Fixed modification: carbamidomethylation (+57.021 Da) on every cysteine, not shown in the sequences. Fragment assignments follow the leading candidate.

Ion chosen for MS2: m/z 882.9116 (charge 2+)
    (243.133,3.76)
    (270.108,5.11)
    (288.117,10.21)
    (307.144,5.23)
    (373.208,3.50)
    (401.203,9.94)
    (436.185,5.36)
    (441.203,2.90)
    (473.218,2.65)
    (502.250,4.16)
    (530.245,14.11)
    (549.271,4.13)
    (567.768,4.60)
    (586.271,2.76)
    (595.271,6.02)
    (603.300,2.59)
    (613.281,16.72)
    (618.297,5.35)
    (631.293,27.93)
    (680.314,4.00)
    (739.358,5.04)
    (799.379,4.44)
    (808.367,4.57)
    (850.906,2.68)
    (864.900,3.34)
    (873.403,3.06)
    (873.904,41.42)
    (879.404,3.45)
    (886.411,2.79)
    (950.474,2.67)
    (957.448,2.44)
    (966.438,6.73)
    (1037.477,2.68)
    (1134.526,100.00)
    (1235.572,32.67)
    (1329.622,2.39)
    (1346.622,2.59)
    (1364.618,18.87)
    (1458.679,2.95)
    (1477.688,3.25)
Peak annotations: 307.144 -> y2, 436.185 -> y3, 549.271 -> y4, 680.314 -> y5, 808.367 -> y6, 879.404 -> y7, 966.438 -> y8, 1037.477 -> y9, 1134.526 -> y10, 567.768 -> y10^2, 1235.572 -> y11, 618.297 -> y11^2, 1364.618 -> y12, 1477.688 -> y13, 739.358 -> y13^2, 288.117 -> b3, 401.203 -> b4, 530.245 -> b5, 631.293 -> b6, 799.379 -> b8, 886.411 -> b9, 957.448 -> b10, 1329.622 -> b13, 1458.679 -> b14, 1346.622 -> y12-H2O, 270.108 -> b3-H2O, 613.281 -> b6-H2O, 373.208 -> a4, 502.250 -> a5, 603.300 -> a6, 873.904 -> p-H2O^2, 243.133 -> internal EL
Peptide: ASELETPASAQMLECK, confident, 99%
PTMs: only the fixed ones
Calculated monoisotopic mass: 1763.8070 Da
Precursor error: +0.9 ppm
Intensity explained: 93%
Backbone bonds with an ion: 12 of 15
Neutral mass: 1763.809 Da
Order taken from the database: A1-E3, C15-K16

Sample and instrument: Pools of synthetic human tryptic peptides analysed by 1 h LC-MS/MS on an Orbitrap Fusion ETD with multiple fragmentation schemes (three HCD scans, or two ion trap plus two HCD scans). Recorded for this sample: run type: standard. The experiment used HCD for fragmentation. No biological sample was used; the peptides were synthesised.